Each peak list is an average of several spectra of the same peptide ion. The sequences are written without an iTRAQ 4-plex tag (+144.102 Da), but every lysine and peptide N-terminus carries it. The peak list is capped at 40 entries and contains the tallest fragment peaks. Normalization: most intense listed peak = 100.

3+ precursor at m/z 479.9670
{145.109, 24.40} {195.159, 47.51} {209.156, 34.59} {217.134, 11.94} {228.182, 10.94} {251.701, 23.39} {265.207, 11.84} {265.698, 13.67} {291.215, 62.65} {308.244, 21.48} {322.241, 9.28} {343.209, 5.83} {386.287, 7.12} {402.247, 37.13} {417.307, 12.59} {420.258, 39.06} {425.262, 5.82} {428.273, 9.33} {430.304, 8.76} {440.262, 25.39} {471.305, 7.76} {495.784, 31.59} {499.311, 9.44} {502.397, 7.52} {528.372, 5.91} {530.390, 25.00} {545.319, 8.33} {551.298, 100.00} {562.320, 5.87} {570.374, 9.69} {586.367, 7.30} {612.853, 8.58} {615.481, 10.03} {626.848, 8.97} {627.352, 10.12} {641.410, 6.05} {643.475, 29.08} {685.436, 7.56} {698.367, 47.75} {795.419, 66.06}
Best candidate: KLLPFMEK
Reliability: 99%
Elemental formula: C60[13C]9H116N13[15N]3O14S
Share of listed intensity explained: 62%
Cleavages seen: 7 of 7
Stretches of unproven order: none
Assigned peaks: 551.298 -> y3, 795.419 -> y5, 291.215 -> y1, 698.367 -> y4, 420.258 -> y2, 402.247 -> y2-H2O, 209.156 -> b1²⁺, 643.475 -> b3, 530.390 -> b2, 145.109 -> tag ion, 265.698 -> b2²⁺, 417.307 -> b1, 615.481 -> a3, 322.241 -> b3²⁺, 502.397 -> a2

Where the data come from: The sample was obtained from Plasmodium falciparum. Fragmentation type: HCD.